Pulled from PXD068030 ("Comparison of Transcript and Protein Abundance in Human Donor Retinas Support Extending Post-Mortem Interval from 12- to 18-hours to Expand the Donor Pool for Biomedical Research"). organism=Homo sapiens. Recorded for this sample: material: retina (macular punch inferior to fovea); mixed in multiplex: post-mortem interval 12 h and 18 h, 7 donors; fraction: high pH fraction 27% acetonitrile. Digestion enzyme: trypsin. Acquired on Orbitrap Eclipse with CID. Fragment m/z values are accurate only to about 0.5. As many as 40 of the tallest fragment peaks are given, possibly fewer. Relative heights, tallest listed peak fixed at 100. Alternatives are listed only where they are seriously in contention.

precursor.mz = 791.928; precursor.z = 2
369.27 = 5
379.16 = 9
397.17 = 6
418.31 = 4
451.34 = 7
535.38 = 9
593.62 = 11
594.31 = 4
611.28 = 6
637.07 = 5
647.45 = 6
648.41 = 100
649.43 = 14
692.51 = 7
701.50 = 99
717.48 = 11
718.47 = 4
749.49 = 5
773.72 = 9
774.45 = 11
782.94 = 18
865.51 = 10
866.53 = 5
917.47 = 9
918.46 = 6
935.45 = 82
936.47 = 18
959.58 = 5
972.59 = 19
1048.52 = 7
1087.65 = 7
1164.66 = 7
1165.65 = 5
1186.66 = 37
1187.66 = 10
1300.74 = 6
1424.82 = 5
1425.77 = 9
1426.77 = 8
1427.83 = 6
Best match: [TMTpro]-MVIPGGIDVNTY
Confidence: 99%
Elemental formula: C65[13C]7H116N14[15N]2O21S; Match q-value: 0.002; Species: Homo sapiens; Order taken from the database: M1-V2, P4-I7, T11-Y12
Labelled peaks:
369.27 = 5 <?>
379.16 = 9 <y3-H2O>
397.17 = 6 <y3>
418.31 = 4 <?>
451.34 = 7 <?>
535.38 = 9 <b2>
593.62 = 11 <?>
594.31 = 4 <y5-NH3>
611.28 = 6 <y5>
637.07 = 5 <?>
647.45 = 6 <?>
648.41 = 100 <b3>
649.43 = 14 <b3 iso1>
692.51 = 7 <?>
701.50 = 99 <?>
717.48 = 11 <a4>
718.47 = 4 <?>
749.49 = 5 <?>
773.72 = 9 <?>
774.45 = 11 <a5>
782.94 = 18 <precursor-H2O²⁺>
865.51 = 10 <?>
866.53 = 5 <?>
917.47 = 9 <y9-H2O>
918.46 = 6 <?>
935.45 = 82 <y9>
936.47 = 18 <y9 iso1>
959.58 = 5 <?>
972.59 = 19 <b7>
1048.52 = 7 <y10>
1087.65 = 7 <b8>
1164.66 = 7 <?>
1165.65 = 5 <?>
1186.66 = 37 <b9>
1187.66 = 10 <b9 iso1>
1300.74 = 6 <b10>
1424.82 = 5 <?>
1425.77 = 9 <?>
1426.77 = 8 <?>
1427.83 = 6 <?>